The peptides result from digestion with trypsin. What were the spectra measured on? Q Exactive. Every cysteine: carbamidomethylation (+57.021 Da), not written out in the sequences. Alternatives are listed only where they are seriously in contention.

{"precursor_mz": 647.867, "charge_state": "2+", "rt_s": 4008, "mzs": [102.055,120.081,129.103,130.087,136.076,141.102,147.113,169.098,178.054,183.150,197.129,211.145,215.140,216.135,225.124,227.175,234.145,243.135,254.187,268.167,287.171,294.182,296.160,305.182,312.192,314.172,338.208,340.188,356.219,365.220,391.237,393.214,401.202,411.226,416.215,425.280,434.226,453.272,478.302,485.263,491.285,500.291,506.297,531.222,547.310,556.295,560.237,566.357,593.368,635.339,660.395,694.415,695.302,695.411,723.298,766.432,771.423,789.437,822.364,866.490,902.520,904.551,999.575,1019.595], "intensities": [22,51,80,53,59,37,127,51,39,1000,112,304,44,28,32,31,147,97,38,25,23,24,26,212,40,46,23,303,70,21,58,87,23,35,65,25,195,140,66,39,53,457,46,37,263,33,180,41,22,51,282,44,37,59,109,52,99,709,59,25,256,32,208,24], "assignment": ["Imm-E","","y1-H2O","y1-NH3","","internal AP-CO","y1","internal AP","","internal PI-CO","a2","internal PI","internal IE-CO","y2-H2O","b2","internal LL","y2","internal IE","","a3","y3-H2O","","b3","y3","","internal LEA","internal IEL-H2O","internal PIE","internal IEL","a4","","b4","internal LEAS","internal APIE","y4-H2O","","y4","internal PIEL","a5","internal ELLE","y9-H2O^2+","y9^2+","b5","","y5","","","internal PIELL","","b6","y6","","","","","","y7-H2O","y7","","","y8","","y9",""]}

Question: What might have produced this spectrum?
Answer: (pyro)-QIAPIELLEASK (confidence 99%)

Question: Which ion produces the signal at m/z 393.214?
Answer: m/z 393.214, ion b4, the first 4 residues (QIAP), charge 1+.

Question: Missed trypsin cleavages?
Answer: Missed sites: 0.

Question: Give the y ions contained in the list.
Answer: y1, y2, y3, y4, y5, y6, y7, y8 and y9.

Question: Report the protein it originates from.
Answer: Uncharacterized protein (FUG_LOCUS431686, A0A2H3FJ05, Gibberella zeae), residues 224 to 235.